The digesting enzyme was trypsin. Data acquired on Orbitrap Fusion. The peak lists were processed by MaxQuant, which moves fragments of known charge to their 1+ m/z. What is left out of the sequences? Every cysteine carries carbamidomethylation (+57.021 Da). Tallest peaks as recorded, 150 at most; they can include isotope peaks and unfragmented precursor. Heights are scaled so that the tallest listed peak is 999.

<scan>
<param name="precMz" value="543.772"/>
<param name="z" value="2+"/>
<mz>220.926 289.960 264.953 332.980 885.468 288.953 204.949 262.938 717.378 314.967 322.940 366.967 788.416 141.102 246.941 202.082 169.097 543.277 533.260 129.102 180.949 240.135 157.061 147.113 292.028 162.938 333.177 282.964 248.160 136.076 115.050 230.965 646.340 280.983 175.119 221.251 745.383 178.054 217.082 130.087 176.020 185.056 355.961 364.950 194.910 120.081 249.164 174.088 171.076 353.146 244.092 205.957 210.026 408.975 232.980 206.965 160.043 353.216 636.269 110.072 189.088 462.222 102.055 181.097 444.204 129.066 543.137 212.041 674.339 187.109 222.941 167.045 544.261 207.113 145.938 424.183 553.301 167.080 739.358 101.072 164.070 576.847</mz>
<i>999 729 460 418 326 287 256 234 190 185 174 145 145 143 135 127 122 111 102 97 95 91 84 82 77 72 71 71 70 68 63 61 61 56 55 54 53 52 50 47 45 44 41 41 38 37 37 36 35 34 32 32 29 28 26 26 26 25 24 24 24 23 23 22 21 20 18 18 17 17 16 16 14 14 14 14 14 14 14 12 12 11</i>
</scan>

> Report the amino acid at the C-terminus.
It is lysine (K).

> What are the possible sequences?
1. SNPAALAEGEK | firm, 99%

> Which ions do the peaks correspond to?
E immonium 102.055
y1-H2O 129.102
y1-NH3 130.087
y1 147.113
a2 174.088
b2-NH3 185.056
b2 202.082
y3 333.177
b4-NH3 353.146
b5-NH3 424.183
y4-H2O 444.204
y4 462.222
y5 533.260
y6 646.340
y7 717.378
y8 788.416
y9 885.468

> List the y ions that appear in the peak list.
y1, y3, y4, y5, y6, y7, y8 and y9.